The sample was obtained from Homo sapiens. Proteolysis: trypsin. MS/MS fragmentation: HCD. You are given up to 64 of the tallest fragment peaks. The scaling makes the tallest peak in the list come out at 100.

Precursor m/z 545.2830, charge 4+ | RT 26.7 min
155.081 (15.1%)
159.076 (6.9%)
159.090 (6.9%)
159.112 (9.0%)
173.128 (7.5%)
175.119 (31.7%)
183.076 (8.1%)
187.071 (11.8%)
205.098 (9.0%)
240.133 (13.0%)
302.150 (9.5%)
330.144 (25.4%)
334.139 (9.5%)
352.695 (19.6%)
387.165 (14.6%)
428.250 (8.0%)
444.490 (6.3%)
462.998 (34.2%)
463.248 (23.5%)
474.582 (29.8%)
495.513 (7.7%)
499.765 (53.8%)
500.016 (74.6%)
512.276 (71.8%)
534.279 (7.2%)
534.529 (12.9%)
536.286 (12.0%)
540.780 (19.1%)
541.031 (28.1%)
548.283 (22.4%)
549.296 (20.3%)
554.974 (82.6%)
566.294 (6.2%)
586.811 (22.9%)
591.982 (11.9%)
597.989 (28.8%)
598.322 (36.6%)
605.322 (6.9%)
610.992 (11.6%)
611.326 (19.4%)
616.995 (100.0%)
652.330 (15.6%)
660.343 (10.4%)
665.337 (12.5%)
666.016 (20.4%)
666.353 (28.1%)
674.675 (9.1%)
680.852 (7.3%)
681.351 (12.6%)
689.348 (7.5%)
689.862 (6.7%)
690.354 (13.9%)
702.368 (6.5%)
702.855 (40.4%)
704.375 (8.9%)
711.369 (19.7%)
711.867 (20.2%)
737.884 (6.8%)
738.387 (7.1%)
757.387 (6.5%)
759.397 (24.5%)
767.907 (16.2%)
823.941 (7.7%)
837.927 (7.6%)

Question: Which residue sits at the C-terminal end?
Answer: Arginine, symbol R.

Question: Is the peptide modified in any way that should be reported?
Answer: Yes, this peptide carries cyclisation to pyroglutamate on the N-terminus.

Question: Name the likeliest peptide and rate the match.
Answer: [Gln->pyro-Glu]-QAFGEKITMTIRDRPFER
P(correct): 0.99

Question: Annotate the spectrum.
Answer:
  175.119 y1 +R
  548.283 y4 +PFE
  352.695 y5^2 +R
  711.369 y11^2
  474.582 y11^3
  767.907 y12^2 +I
  512.276 y12^3
  554.974 y13^3 +K
  597.989 y14^3 +E
  616.995 y15^3 +G
  462.998 y15^4
  666.016 y16^3 +F
  499.765 y16^4
  183.076 b2 +[Gln->pyro-Glu]-QA
  330.144 b3 +F
  387.165 b4 +G
  757.387 b7 +EKI
  536.286 y8-NH3^2
  586.811 y9-NH3^2
  652.330 y10-NH3^2
  702.368 y11-H2O^2
  702.855 y11-NH3^2
  759.397 y12-NH3^2
  155.081 a2
  302.150 a3
  540.780 precursor-H2O^4
  541.031 precursor-NH3^4
  159.076 internal GE-CO
  187.071 internal GE
  205.098 internal FG
  334.139 internal FGE
  428.250 internal GEKI
  463.248 y15^4 isotope
  500.016 y16^4 isotope
  598.322 y14^3 isotope
  666.353 y16^3 isotope
  711.867 y11^2 isotope